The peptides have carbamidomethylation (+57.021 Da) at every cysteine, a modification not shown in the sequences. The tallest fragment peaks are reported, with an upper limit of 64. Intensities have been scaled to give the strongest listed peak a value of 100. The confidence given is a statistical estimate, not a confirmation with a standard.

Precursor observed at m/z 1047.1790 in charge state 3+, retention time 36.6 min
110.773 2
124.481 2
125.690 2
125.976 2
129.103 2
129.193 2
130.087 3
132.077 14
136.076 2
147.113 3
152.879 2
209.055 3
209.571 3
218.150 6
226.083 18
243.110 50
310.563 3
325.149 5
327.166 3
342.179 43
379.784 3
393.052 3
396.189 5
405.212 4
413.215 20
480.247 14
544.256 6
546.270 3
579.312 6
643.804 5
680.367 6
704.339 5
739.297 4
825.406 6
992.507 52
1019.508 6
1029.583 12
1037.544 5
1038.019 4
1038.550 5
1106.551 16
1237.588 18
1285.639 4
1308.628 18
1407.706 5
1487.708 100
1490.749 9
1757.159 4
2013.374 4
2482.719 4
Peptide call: AFTDTERLIGDAAKNQVAMNPTNTVFDAK selected as M+1
Chance of being right: 40%
Next best: AFTDTERLIGDAAKN[Deamidated]QVAMNPTNTVFDAK (prob. 30%); AFTDTERLIGDAAKNQ[Deamidated]VAMNPTNTVFDAK (prob. 10%); AFTDTER[Deamidated]LIGDAAKNQVAMNPTNTVFDAK (prob. 10%)
Source protein: Heat shock cognate 71 kDa protein (HSPA8, P11142)
Protein positions: 43-71
Organism: Homo sapiens
Precursor neutral mass: 3138.515 Da (M+1 peak)
Identified fragments for the leading candidate:
147.11,y1
218.15,y2
480.25,y4
579.31,y5
680.37,y6
992.51,y9
1106.55,y10
1237.59,y11
1308.63,y12
1407.71,y13
704.34,y13++
825.41,y15++
129.10,y1-H2O
130.09,y1-NH3
1487.71,b28-H2O++
243.11,NQ internal
342.18,NQV internal
413.22,NQVA internal

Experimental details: The sample comes from Homo sapiens. MS2 fragmentation method: HCD.